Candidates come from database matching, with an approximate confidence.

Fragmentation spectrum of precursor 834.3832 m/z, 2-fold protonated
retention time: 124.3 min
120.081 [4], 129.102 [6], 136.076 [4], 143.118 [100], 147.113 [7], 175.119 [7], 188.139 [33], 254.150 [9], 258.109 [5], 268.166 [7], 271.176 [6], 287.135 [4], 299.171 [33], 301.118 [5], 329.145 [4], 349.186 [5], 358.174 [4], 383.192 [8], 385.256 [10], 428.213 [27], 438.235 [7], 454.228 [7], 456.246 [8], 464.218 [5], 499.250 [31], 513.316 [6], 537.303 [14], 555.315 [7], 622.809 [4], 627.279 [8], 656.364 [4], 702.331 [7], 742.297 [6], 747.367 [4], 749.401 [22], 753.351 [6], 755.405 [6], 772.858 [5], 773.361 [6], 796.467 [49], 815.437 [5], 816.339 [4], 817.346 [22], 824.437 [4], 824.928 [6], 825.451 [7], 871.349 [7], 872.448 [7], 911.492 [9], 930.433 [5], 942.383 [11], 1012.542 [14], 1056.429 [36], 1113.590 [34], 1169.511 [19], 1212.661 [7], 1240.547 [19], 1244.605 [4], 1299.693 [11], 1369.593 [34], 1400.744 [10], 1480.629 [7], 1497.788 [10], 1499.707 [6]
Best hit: (cam)-LQEAINAEDYDAMK
Probability correct: 70%
Lower-ranked matches: anything else - 30%
Observed mass: 1666.752 Da
Fragment matches: 143.118: a1 | 1056.429: y9 | 1369.593: y12 | 299.171: b2 | 499.250: b4 | 428.213: b3 | 1169.511: y10 | 1240.547: y11 | 942.383: y8 | 627.279: y5 | 871.349: y7 | 1480.629: y13-NH3 | 147.113: y1 | 129.102: y1-H2O | 271.176: a2 | 464.218: y4 | 349.186: y3 | 258.109: int QE | 329.145: int QEA | 136.076: Y immonium

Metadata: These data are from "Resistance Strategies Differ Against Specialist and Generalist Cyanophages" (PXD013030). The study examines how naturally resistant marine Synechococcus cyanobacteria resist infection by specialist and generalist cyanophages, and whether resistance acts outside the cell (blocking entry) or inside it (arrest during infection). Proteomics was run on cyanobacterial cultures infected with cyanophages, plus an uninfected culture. Recorded for this sample: organism: Synechococcus; treatment: uninfected. The protein sample was treated with trypsin for digestion. Measured on Q Exactive (HCD).